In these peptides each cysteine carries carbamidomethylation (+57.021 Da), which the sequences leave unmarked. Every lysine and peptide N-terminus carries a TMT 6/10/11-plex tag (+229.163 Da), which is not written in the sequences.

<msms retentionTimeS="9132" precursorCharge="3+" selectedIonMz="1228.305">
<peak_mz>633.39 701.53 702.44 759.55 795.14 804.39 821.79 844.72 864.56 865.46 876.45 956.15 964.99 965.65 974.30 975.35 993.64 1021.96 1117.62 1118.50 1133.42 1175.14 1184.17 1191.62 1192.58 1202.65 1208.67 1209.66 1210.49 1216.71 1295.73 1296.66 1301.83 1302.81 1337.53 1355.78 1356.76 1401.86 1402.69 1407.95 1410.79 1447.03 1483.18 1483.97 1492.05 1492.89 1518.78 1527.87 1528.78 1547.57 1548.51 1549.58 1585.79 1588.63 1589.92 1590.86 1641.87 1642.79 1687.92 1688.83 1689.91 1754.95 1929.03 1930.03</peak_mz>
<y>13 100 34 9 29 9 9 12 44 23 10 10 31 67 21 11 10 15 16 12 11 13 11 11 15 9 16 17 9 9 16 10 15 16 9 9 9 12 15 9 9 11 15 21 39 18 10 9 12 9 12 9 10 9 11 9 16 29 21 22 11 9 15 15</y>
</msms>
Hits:
#1 AFAGDIANQLATDAVQILGGN(deam)GFNTEYPVEK (favoured)
#2 AFAGDIANQLATDAVQILGGNGFN(deam)TEYPVEK (outside chance)
Species: Homo sapiens
Ions assigned (best match):
- y4, 701.53
- y4 M+1, 702.44
- b6, 804.39
- b15 2+, 844.72
- y5, 864.56
- y5 M+1, 865.46
- b17-H2O 2+, 956.15
- b17 2+, 964.99
- y6, 993.64
- b9, 1117.62
- b9 M+1, 1118.50
- y20 2+ or y8-NH3, 1191.62
- y8, 1208.67
- b11, 1301.83
- y9, 1355.78
- y9 M+1, 1356.76
- b12, 1402.69
- b27 2+, 1492.05
- y11, 1527.87
- b29 2+, 1589.92
- y13, 1641.87
- b15, 1687.92
- b15 M+1, 1688.83
- y14, 1754.95
- b17, 1929.03
- b17 M+1, 1930.03

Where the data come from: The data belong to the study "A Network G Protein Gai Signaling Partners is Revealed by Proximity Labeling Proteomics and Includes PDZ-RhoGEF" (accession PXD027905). The sample material stems from Homo sapiens. Proteolytic enzyme: trypsin. Measured on Orbitrap Fusion (CID). Fragment masses are of low resolution, good to about 0.5 m/z.